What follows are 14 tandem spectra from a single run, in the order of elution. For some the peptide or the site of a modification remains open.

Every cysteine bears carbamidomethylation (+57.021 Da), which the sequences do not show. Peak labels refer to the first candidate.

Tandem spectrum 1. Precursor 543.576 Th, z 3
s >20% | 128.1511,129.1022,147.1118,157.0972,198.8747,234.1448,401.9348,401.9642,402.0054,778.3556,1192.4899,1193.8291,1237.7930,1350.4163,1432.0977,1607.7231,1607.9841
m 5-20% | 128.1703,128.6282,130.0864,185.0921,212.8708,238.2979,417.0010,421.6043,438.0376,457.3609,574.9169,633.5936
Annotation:
- 147.11: y_1
- 234.14: y_2
- 778.36: y_7
- 185.09: b_2
- 129.10: y_1-H2O
- 130.09: y_1-NH3
- 157.10: a_2
Candidates: {"SPTQDNAHEDSNVSK": "probable, 90%"}

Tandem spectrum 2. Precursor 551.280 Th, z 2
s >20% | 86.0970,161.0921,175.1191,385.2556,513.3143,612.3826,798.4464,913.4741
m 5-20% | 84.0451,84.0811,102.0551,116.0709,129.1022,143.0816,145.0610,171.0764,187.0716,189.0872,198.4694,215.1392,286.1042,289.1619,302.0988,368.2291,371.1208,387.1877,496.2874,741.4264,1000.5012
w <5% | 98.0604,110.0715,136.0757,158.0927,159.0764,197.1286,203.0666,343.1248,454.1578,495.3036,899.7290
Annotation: no assignments
Candidates: none found

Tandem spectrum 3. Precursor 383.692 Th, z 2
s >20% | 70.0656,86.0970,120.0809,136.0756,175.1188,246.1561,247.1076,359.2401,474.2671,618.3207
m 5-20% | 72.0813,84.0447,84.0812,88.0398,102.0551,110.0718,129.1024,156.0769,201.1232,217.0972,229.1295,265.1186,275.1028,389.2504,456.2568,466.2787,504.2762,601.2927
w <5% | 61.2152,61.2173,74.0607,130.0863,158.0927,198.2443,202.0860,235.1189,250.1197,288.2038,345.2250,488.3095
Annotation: no assignments
Candidates: no reliable match

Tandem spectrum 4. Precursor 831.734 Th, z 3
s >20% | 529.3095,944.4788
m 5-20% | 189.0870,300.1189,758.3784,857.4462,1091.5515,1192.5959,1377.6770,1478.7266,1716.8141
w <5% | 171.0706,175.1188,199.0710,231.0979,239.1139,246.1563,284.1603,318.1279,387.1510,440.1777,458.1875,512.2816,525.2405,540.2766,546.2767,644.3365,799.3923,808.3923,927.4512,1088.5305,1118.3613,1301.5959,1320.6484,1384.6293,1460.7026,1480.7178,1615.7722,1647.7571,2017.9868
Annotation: no assignments
Candidates: no confident match

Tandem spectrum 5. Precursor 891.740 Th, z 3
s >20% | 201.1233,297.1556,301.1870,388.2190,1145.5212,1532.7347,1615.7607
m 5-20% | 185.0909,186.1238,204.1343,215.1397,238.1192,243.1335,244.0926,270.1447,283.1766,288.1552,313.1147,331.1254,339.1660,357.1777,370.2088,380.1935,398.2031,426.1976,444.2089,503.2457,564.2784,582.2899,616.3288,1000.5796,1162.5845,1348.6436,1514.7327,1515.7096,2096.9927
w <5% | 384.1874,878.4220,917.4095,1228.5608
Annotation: no assignments
Candidates: unidentified

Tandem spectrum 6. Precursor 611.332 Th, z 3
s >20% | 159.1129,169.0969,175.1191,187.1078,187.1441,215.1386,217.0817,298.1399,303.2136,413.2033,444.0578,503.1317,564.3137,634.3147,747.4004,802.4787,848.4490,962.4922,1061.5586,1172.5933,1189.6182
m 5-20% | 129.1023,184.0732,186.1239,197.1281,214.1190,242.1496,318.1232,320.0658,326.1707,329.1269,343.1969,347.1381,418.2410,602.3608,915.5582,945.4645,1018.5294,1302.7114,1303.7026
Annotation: no assignments
Candidates: no reliable match

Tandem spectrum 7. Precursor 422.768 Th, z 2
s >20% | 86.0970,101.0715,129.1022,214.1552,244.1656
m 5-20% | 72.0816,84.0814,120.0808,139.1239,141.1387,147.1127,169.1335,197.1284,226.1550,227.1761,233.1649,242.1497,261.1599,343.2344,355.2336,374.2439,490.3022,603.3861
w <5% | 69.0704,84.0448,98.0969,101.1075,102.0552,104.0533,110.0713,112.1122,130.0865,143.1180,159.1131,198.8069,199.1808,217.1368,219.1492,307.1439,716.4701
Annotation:
- 147.11: y_1
- 261.16: y_2
- 374.24: y_3
- 603.39: y_5
- 242.15: b_2
- 129.10: y_1-H2O
- 130.09: y_1-NH3
- 214.16: a_2
- 343.23: int. KTI
- 84.04: Imm-Q-NH3
- 84.08: Imm-K-NH3
- 86.10: Imm-L/I
- 101.07: Imm-Q
- 101.11: Imm-K
Candidates: {"IQKTINK": "uncertain, 50%", "QLTKINK": "outside chance, 10%"}
The fragments do not clearly separate these candidates.

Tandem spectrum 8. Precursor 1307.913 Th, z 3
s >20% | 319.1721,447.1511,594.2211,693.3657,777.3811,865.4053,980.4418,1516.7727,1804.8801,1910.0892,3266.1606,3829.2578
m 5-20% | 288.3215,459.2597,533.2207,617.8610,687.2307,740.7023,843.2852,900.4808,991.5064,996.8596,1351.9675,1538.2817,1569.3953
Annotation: no assignments
Candidates: no confident match

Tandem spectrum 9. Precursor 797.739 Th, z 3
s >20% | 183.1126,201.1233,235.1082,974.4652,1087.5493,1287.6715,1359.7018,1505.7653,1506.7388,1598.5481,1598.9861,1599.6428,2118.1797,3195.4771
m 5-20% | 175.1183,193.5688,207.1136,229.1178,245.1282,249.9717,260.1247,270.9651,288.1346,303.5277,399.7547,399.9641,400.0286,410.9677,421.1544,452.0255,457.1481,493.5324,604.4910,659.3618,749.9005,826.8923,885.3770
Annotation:
- 175.12: y_1
- 659.36: y_5
- 974.47: y_8
- 1087.55: y_9
- 1287.67: y_11
- 1505.77: y_13
- 229.12: b_2
- 201.12: a_2
Candidates: {"EVQSQNSLFASLIDEAFSHIR": "probable, 90%"}

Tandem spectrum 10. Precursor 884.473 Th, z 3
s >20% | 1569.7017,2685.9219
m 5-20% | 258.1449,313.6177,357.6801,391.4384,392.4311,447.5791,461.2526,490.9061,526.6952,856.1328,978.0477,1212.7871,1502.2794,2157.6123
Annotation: no assignments
Candidates: none found

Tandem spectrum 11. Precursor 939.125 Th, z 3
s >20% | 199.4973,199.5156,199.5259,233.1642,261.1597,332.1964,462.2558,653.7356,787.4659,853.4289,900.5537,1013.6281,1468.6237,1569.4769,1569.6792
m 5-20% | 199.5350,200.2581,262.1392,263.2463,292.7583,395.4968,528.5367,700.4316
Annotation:
- 262.14: y_2
- 462.26: y_4
- 853.43: y_7
- 261.16: b_2
- 332.20: b_3
- 233.16: a_2
Candidates: {"FIALDAFEDERNALIEDYIDSLDK": "uncertain, 60%"}

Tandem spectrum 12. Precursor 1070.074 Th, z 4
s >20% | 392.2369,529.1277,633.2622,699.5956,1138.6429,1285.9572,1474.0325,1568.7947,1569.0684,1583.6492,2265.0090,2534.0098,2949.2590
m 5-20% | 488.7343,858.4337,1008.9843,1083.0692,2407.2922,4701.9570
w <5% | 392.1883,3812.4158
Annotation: no assignments
Candidates: none found

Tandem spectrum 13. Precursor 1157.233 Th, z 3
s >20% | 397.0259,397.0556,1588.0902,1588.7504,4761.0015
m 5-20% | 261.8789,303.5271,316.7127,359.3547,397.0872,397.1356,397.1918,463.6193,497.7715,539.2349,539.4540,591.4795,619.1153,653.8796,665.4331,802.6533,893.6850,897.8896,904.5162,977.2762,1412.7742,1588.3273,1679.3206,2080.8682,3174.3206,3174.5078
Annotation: no assignments
Candidates: none found

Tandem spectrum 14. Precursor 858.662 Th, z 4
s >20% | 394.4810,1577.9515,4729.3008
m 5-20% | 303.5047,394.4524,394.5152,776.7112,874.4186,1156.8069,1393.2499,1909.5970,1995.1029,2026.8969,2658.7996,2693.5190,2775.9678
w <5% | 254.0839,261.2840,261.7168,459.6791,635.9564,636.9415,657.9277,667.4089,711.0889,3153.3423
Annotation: no assignments
Candidates: no peptide assigned

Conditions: The sample was sourced from Schistosoma mansoni. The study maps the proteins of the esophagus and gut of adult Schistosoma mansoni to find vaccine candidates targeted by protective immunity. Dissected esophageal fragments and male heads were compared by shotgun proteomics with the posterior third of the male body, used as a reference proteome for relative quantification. The sample was digested using trypsin.